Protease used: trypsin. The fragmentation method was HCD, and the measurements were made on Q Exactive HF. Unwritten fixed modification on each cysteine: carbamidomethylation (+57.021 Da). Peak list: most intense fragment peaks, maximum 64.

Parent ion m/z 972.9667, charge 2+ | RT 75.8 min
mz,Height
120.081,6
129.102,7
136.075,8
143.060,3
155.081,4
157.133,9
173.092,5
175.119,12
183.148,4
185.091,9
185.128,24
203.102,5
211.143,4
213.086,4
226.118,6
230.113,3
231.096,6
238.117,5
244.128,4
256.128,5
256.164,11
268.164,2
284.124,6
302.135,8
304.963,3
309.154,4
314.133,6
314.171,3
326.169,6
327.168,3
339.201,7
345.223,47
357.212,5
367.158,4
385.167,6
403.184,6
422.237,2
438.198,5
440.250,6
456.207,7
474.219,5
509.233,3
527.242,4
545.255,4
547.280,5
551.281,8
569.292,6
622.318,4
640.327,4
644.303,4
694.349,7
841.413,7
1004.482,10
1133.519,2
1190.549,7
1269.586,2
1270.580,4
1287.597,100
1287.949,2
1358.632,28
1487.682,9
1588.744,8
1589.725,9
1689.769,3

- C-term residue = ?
  R = arginine.

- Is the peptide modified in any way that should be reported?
  Nope.

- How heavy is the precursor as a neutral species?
  M = (m/z − 1.00728) × 2 = 1943.919 Da.

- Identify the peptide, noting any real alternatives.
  {"LAATTEAPGEYFFSDGIR": "high, 99%"}

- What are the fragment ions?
  175.12 [y1], 345.22 [y3], 547.28 [y5], 694.35 [y6], 841.41 [y7], 1004.48 [y8], 1133.52 [y9], 1190.55 [y10], 1287.60 [y11], 644.30 [y11++], 1358.63 [y12], 1487.68 [y13], 1689.77 [y15], 185.13 [b2], 256.16 [b3], 357.21 [b4], 1269.59 [y11-H2O], 1270.58 [y11-NH3], 339.20 [b4-H2O], 440.25 [b5-H2O], 569.29 [b6-H2O], 640.33 [b7-H2O], 157.13 [a2], 155.08 [int PG], 173.09 [int AT], 185.09 [int TT-H2O], 203.10 [int TT], 213.09 [int TE-H2O], 226.12 [int APG], 231.10 [int TE], 244.13 [int AAT], 284.12 [int PGE], 302.14 [int TEA], 120.08 [Imm-F], 136.08 [Imm-Y]